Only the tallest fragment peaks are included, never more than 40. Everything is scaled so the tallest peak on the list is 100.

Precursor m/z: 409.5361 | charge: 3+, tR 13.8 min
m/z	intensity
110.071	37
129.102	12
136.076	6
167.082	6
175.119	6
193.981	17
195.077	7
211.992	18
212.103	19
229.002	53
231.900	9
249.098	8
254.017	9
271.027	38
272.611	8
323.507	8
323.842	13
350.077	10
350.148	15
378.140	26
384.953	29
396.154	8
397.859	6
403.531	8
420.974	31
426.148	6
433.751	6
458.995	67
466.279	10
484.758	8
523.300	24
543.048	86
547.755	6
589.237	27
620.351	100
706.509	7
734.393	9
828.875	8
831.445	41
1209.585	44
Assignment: EEHPNPGKRY
Match probability: 0.99
Alternatives: nothing close
PTMs: none
Elemental formula: C53H79N17O17
Theoretical neutral mass: 1225.5840 Da
Mass error: +2.0 ppm
Bond coverage: 6 of 9
Source protein: E3 ubiquitin-protein ligase DTX3L (DTX3L, Q8TDB6)
Protein positions: 646-655
Organism: Homo sapiens
Fragment ions: Imm-H 110.07, Imm-Y 136.08, y8+++ 323.51, b3-H2O+ 378.14, b3+ 396.15, p-H2O+++ 403.53, y3+ 466.28, y8++ 484.76, y4+ 523.30, b5-H2O+ 589.24, y5+ 620.35, y6+ 734.39, y7+ 831.45

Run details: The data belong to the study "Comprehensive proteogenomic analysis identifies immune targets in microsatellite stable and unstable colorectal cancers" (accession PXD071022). The sample was taken from Homo sapiens. Sample details: material: primary tumor tissue (colon); clinical group: colorectal adenocarcinoma; extract: HLA class I peptides (W6/32 immunoprecipitation). Prep note: protease digestion skipped. Recorded on Orbitrap Ascend.